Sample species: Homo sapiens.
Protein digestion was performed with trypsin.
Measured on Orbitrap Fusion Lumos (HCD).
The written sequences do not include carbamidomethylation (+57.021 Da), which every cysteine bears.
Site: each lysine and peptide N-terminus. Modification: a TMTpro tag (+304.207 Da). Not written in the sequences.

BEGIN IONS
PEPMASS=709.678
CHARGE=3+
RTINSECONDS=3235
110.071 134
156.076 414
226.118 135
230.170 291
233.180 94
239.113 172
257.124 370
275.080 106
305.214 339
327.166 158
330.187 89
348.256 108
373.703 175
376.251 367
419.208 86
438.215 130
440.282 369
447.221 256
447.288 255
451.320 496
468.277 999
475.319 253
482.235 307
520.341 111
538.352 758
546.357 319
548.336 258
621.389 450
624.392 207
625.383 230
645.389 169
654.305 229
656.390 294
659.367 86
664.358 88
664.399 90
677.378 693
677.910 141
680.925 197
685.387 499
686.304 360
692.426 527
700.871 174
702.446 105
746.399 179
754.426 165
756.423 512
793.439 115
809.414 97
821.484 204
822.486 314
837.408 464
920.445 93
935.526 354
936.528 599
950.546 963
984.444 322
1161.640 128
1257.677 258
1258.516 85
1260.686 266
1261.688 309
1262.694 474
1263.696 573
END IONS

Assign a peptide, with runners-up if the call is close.
AATECM(ox)CNLAM(ox)SK
Probability: 0.99

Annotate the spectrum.
cleaved tag	305.21
a1+	348.26
b1+	376.25
b2+	447.29
y1+	451.32
a3+	520.34
y2+	538.35
b3+	548.34
y3-CH4SO+	621.39
b4-H2O+	659.37
b4+	677.38
y3+	685.39
y4-CH4SO+	692.43
y4+	756.42
a5+	809.41
b5+	837.41
b6-CH4SO+	920.45
b6+	984.44
b8+	1258.52
Probably mixed in: YPVESSK (2+, m/z 709.41): y3+ 625.38, b3+ 664.40, y4+ 754.43, b4+ 793.44, y6+ 950.55